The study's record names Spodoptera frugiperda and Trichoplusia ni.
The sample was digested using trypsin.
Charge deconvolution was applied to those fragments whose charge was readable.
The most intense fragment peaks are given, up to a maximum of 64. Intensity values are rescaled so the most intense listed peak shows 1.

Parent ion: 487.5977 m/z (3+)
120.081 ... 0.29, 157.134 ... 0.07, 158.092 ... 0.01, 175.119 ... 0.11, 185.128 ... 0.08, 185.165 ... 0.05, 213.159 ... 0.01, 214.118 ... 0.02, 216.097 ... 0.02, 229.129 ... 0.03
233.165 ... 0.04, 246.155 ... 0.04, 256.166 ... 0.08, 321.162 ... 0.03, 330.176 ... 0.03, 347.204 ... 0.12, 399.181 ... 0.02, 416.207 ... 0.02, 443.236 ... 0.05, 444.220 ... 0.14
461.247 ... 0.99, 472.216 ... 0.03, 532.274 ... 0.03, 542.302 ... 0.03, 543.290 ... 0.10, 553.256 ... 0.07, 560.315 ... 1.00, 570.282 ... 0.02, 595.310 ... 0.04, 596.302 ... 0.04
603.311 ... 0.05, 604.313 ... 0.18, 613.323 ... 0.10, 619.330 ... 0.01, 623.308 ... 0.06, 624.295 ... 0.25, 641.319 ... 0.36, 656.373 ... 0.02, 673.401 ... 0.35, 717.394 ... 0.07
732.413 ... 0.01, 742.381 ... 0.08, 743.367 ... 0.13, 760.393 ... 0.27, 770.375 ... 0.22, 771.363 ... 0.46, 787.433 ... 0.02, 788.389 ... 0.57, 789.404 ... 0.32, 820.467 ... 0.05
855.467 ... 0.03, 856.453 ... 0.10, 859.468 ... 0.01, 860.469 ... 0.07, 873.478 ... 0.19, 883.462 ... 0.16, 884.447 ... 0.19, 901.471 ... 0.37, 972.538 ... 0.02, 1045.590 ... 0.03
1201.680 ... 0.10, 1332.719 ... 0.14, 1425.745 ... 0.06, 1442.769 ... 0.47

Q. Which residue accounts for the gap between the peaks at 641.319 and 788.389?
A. With a residue mass of 147.068, phenylalanine (F) matches the gap of 147.070.

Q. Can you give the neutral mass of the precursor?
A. In daltons, 1459.771, from (m/z − 1.00728) × 3.

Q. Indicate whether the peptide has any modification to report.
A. Modifications to report: none.

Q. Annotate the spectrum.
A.
- y5, 560.32
- y4, 461.25
- b7, 788.39
- b7-NH3, 771.36
- b8, 901.47
- b6, 641.32
- y6, 673.40
- imm. F, 120.08
- a7, 760.39
- b6-NH3, 624.30
- b7-H2O, 770.38
- a8, 873.48
- b8-NH3, 884.45
- b8-H2O, 883.46
- y4-NH3, 444.22
- y12, 1332.72
- y3, 347.20
- y1, 175.12
- y11, 1201.68
- y5-NH3, 543.29
- a6, 613.32
- b5-NH3, 553.26
- b6-H2O, 623.31
- int(LV-CO), 185.17
- y7, 820.47
- y4-H2O, 443.24
- y2, 246.16
- y2-NH3, 229.13
- y3-NH3, 330.18
- b6++, 321.16
- y5-H2O, 542.30
- b3, 416.21
- int(NT), 216.10
- b3-NH3, 399.18
- b5, 570.28
- y6-NH3, 656.37
- int(VN), 214.12
- int(LV), 213.16
- y1-NH3, 158.09

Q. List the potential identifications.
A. QMRPGAFLVNTAR (confidence 99%)

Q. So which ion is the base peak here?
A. It is y5 at m/z 560.315: the last 5 residues (VNTAR), charge 1+.

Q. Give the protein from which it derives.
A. C-terminal-binding protein isoform X1 (LOC118270708, A0A2H1W7H4, Spodoptera frugiperda), residues 255 to 267 (not unique: other genes encoding it, 1).

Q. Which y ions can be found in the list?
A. y1, y2, y3, y4, y5, y6, y7, y11 and y12.

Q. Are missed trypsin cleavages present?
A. No missed sites.